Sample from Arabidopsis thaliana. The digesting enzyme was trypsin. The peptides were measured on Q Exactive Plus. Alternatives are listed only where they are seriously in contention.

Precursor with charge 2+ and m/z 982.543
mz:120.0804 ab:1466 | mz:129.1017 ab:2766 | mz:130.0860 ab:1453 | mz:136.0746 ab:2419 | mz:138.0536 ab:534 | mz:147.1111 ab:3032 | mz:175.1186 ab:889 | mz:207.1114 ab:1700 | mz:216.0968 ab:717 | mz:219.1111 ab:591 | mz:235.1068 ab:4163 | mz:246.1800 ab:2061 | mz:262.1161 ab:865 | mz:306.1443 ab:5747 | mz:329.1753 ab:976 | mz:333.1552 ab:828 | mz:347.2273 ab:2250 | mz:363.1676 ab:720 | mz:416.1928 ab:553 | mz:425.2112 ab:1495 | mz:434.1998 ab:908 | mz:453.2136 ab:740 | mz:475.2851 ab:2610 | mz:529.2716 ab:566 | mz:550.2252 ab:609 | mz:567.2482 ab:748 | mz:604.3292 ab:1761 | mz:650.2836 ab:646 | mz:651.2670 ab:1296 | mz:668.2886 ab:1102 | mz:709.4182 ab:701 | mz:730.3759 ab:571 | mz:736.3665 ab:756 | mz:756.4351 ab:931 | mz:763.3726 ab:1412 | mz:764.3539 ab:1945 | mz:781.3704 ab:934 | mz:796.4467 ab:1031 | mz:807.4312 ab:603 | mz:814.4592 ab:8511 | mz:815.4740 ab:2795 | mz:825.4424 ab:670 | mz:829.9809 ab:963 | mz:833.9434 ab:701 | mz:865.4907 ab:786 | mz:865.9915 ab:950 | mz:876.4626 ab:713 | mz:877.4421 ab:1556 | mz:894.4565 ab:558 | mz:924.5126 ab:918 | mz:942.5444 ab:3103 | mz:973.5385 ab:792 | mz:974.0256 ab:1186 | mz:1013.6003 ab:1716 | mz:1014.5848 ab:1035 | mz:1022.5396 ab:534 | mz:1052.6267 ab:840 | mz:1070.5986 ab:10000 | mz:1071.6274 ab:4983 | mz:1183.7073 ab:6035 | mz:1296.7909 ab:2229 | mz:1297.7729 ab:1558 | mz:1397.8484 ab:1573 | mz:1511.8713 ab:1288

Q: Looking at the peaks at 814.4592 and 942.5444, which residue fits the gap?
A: Peak-to-peak difference 128.0852; matches lysine (K), residue mass 128.0950.

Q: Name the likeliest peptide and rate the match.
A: YAAFNTLLGAKPIEGATVK
Probability correct: 99%

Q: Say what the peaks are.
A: 147.11 [y(1)], 246.18 [y(2)], 347.23 [y(3)], 475.29 [y(5)], 604.33 [y(6)], 814.46 [y(8)], 942.54 [y(9)], 1013.60 [y(10)], 1183.71 [y(12)], 1296.79 [y(13)], 1397.85 [y(14)], 1511.87 [y(15)], 756.44 [y(15)^2+], 829.98 [y(16)^2+], 865.49 [y(17)^2+], 235.11 [b(2)], 306.14 [b(3)], 453.21 [b(4)], 567.25 [b(5)], 894.46 [b(8)], 1022.54 [b(10)], 129.10 [y(1)-H2O], 130.09 [y(1)-NH3], 796.45 [y(8)-H2O], 1052.63 [y(11)-H2O], 550.23 [b(5)-NH3], 650.28 [b(6)-H2O], 651.27 [b(6)-NH3], 763.37 [b(7)-H2O], 764.35 [b(7)-NH3], 876.46 [b(8)-H2O], 877.44 [b(8)-NH3], 207.11 [a(2)], 973.54 [prec-H2O^2+], 974.03 [prec-NH3^2+], 216.10 [int NT], 219.11 [int AF], 262.12 [int FN], 333.16 [int AFN], 363.17 [int FNT], 434.20 [int AFNT], 120.08 [imm. F], 136.07 [imm. Y], 865.99 [y(17)^2+ M+1]

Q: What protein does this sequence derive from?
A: Non-classical arabinogalactan protein 31 (AGP31, Q9FZA2), residues 243 to 261; the same sequence is also encoded elsewhere (other genes: 3).